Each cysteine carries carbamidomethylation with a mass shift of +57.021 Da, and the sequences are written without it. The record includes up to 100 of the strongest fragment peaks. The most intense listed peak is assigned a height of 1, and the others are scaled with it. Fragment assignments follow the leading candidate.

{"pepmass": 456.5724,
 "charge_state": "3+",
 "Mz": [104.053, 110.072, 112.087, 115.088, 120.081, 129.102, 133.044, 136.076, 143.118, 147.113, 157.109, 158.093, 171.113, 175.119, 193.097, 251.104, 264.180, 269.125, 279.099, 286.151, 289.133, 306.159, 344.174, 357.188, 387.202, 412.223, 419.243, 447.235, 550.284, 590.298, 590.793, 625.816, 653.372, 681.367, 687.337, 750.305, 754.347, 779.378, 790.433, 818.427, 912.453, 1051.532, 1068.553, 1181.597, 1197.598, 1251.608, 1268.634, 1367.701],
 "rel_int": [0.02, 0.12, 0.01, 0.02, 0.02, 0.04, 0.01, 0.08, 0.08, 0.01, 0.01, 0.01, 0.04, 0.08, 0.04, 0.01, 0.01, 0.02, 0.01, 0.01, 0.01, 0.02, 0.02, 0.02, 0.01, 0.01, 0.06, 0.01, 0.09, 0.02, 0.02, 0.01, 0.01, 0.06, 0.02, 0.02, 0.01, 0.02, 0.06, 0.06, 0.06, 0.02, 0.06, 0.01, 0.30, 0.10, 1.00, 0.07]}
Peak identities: 1268.634 = y10, 1197.598 = y9, 110.072 = Imm-H, 1251.608 = y10-NH3, 550.284 = y4, 143.118 = a2, 175.119 = y1, 1367.701 = parent, 681.367 = b6, 790.433 = a7, 419.243 = y3, 1068.553 = y8, 818.427 = b7, 912.453 = y7, 171.113 = b2, 687.337 = y5, 357.188 = internal-AER, 344.174 = y5²⁺, 590.793 = y9-NH3²⁺, 1051.532 = y8-NH3, 104.053 = Imm-M, 306.159 = y2, 590.298 = y9-H2O²⁺, 653.372 = a6, 625.816 = y10-H2O²⁺, 157.109 = y1-H2O, 158.093 = y1-NH3, 289.133 = y2-NH3, 286.151 = internal-ER, 112.087 = Imm-R-NH3
Top hit: VAERPQHMLMR
ID confidence: 0.99
Precursor error: -0.6 ppm
Bond coverage: 9 of 10
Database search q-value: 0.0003
Protein: Ribonucleoside-diphosphate reductase (NEMVEDRAFT_v1g158066, A7RFW8)
Location: 173-183

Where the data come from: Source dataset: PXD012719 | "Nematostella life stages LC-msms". The sample was prepared from Nematostella vectensis. The study compares proteomes, especially toxin abundances, across life stages of the sea anemone Nematostella vectensis. Unfertilized eggs (4 replicates) were re-run separately from other stages to avoid carry-over of abundant adult toxins, and one adult female sample was re-run for comparability with the earlier dataset. The digestion used trypsin. Recorded on Q Exactive. Fragment m/z values are singly charged equivalents where a charge could be assigned, and as recorded otherwise.